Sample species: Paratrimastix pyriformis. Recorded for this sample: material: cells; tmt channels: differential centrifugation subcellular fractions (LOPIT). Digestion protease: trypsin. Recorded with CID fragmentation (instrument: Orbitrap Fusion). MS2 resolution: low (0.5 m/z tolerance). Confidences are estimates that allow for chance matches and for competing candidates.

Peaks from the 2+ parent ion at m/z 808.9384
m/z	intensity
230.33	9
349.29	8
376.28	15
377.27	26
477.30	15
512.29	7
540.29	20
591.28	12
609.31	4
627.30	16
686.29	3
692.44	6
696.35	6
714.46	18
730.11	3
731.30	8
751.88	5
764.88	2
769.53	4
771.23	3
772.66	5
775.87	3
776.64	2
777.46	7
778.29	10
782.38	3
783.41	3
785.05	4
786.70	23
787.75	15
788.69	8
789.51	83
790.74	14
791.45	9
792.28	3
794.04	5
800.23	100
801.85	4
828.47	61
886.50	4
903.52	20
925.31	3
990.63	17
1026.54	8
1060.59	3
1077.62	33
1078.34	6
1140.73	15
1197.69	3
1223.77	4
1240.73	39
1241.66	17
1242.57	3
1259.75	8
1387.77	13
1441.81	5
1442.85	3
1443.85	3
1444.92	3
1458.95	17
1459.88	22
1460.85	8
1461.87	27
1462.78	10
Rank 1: (tmt)-FYSSNPTNTK(tmt)
P(correct): 99%
Modifications: a TMT 6/10/11-plex tag on the N-terminus and a TMT 6/10/11-plex tag on K10
Precursor mass error: +0.7 ppm
Explained intensity: 66%
Cleavages seen: 9 of 9
From protein: Outer membrane protein (PAPYR_5865, A0ABQ8UGU1)
Species: Paratrimastix pyriformis
Observed mass: 1615.862 Da
Order not shown by the fragments: none
Ion assignments: y1 (376.28); y2 (477.30); y3 (591.28); y4 (692.44); y5 (789.51); y6 (903.52); y7 (990.63); y8 (1077.62); y9 (1240.73); b1 (377.27); b2 (540.29); b3 (627.30); b4 (714.46); b5 (828.47); b7 (1026.54); b8 (1140.73); b9 (1241.66); y6-NH3 (886.50); y8-NH3 (1060.59); b3-H2O (609.31); b4-H2O (696.35); a1 (349.29); a2 (512.29); precursor-H2O++ (800.23); b9 13C (1242.57)